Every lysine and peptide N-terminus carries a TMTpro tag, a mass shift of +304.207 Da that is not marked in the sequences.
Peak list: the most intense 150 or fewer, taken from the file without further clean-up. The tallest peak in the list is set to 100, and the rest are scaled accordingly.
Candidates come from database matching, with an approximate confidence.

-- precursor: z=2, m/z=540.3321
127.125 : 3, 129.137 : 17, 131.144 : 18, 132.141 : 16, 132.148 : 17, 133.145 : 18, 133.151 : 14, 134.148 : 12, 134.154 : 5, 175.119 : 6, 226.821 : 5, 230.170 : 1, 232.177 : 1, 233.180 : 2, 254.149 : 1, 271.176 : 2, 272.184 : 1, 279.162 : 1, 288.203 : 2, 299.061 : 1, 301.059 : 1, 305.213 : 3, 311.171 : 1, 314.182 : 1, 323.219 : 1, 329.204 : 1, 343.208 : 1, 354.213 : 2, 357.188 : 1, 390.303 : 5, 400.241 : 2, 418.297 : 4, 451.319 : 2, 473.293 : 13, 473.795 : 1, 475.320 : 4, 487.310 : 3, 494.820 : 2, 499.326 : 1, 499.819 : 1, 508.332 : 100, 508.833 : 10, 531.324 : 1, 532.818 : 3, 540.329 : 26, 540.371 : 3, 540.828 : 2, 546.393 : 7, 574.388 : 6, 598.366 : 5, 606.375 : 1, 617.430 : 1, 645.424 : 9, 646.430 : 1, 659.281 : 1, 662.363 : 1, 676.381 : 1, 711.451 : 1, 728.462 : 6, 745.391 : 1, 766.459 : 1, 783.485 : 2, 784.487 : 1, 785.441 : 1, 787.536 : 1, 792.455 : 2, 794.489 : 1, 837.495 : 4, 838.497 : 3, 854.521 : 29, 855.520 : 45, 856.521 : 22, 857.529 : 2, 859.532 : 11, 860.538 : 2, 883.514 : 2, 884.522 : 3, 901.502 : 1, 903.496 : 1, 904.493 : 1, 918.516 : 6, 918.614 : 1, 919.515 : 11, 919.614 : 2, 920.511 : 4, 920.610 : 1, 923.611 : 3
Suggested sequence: IGVAM[+15.9949]LR
Estimated confidence: 0.99
Could also be: n/a
Mods: oxidation on M5
Elemental formula: C41[13C]7H87N11[15N]2O12S
Monoisotopic mass: 1078.6493 Da
Matched intensity: 60%
Cleavages seen: 6 of 6
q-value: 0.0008
Observed mass: 1078.650 Da
Residues the ladder does not order: none
Annotated peaks:
mz,ion
508.332,parent-CH4SO++
540.329,parent++
131.144,reporter
133.145,reporter
129.137,reporter
132.148,reporter
132.141,reporter
133.151,reporter
134.148,reporter
508.833,parent-CH4SO++ isotope
645.424,b4
546.393,a3
574.388,b3
728.462,b5-CH4SO
175.119,y1
134.154,reporter
598.366,y6-CH4SO
390.303,a1
418.297,b1
475.320,b2
127.125,reporter
305.213,intact tag
288.203,y2
540.828,parent++ isotope
271.176,y2-NH3
792.455,b5
662.363,y6
531.324,parent-H2O++
646.430,b4 isotope
617.430,a4

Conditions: Digestion protease: trypsin. Note that the instrument was Orbitrap Fusion Lumos.